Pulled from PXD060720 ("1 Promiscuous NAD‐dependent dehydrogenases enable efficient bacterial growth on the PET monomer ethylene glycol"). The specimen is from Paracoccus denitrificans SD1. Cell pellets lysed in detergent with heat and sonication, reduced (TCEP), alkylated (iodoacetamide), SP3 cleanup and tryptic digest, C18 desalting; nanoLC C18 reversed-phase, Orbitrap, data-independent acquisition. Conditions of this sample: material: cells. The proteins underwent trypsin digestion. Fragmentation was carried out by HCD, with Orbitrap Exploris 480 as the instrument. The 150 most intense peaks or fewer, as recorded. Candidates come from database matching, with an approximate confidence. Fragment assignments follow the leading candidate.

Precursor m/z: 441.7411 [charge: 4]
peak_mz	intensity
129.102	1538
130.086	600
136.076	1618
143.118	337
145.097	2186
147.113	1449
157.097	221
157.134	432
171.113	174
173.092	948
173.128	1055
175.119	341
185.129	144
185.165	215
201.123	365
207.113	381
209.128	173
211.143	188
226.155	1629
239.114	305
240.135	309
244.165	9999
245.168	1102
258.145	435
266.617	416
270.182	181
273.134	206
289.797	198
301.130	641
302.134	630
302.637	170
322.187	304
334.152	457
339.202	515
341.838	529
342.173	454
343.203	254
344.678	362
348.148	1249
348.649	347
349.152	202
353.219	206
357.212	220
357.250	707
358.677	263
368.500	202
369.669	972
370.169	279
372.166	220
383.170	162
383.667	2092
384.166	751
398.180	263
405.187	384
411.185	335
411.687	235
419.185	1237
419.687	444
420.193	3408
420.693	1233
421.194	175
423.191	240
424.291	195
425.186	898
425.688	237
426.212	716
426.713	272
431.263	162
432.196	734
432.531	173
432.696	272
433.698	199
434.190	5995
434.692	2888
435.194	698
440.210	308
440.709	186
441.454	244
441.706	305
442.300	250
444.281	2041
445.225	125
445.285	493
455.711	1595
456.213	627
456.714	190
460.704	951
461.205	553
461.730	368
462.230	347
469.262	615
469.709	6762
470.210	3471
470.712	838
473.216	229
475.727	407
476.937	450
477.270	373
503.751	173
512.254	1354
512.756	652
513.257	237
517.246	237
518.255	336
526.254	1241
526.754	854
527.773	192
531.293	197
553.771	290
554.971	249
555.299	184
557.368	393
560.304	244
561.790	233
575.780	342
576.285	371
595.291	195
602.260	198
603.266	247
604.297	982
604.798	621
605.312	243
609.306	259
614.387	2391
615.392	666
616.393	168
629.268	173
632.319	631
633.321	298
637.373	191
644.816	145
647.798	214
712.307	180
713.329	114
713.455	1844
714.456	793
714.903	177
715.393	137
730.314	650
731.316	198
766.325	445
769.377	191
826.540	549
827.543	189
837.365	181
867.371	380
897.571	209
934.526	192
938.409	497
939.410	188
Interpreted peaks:
y2 244.165
b9 2+ 469.709
b8 2+ 434.190
b9 2+ isotope 470.210
b8 2+ isotope 434.692
y6 614.387
a2 145.097
y4 444.281
y7 713.455
y2-H2O 226.155
immonium Y 136.076
y1-H2O 129.102
y1 147.113
b10 2+ 526.254
y2 isotope 245.168
int(LS-CO) 173.128
b12 2+ 604.297
b9-H2O 2+ 460.704
b2 173.092
b8-H2O 2+ 425.186
b10 2+ isotope 526.754
b9 2+ 2nd isotope 470.712
y7 isotope 714.456
y3 357.250
b8 2+ 2nd isotope 435.194
y6 isotope 615.392
b7 730.314
int(YH) 301.130
b12 2+ isotope 604.798
y1-NH3 130.086
b9-H2O 2+ isotope 461.205
y8 826.540
b9 938.409
y4 isotope 445.285
y14 3+ 476.937
int(GLS) 258.145
int(AI-CO) 157.134
y5 557.368
b8 867.371
y14 3+ isotope 477.270
b11 2+ isotope 576.285
int(LS) 201.123
b11 2+ 575.780
int(GL-CO) 143.118
int(GLS-H2O) 240.135
int(HAI) 322.187
y16 3+ 554.971
b8-H2O 2+ isotope 425.688
b10-H2O 2+ 517.246
b4 473.216
int(VG) 157.097
int(AYH) 372.166
int(VGLS) 357.212
y9 897.571
int(YH-CO) 273.134
b8 3+ 289.797
b5 602.260
b7 isotope 731.316
y15 3+ 531.293
b12-H2O 2+ 595.291
y13-H2O 2+ 637.373
y8 isotope 827.543
b9 isotope 939.410
int(LP) 211.143
y5-H2O 2+ 270.182
b7-H2O 712.307
y14 2+ 714.903
int(GL) 171.113
y6 2nd isotope 616.393
int(AI) 185.129
Proposed peptide: TAYHEAGHAIVGLSLPK
Match confidence: 99%
Modified residues: none
Precursor mass error: -0.7 ppm
Matched intensity: 66%
Cleavages seen: 15 of 16
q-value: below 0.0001
Organism: Paracoccus denitrificans
Order not shown by the fragments: A6-G7